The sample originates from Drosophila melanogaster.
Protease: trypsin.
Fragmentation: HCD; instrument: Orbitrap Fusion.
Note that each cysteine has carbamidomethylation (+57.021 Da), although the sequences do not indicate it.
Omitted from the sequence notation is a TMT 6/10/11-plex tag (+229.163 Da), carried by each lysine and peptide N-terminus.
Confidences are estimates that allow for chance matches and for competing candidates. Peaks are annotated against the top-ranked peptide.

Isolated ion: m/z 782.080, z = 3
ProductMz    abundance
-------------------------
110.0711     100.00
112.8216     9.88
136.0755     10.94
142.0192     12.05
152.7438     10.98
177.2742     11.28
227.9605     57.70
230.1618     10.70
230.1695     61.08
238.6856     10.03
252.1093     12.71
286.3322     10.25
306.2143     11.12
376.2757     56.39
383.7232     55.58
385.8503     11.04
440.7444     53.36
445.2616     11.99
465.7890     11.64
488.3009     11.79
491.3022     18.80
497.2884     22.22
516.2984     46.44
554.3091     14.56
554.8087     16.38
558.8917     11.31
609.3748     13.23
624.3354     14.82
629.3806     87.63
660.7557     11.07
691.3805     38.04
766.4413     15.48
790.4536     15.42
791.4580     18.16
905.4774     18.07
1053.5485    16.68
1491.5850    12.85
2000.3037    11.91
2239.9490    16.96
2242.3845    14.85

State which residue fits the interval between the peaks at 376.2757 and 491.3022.
A gap of 115.0265 fits aspartate (D), residue mass 115.0269.

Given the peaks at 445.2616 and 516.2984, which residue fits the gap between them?
Delta = 71.0368; match: alanine (A) (residue mass 71.0371).

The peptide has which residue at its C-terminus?
K (lysine).

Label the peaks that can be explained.
y1 +K (376.2757), y2 +D (491.3022), y4 +AE (691.3805), y5 +V (790.4536), y6 +D (905.4774), b2 +TN (445.2616), b3 +A (516.2984), b4 +I (629.3806), b5 +H (766.4413), b5^2+ (383.7232), b6^2+ +N (440.7444), b7^2+ +L (497.2884), b8^2+ +N (554.3091), a3 (488.3009), internal HN (252.1093), imm H (110.0711), tag ion (230.1695), b8^2+ 13C (554.8087)

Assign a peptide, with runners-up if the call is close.
1) TNAIHNLNNAFDVAEDK	very high, 99%

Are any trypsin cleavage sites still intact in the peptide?
No site was missed.

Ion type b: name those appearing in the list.
b2, b3, b4, b5, b6, b7 and b8.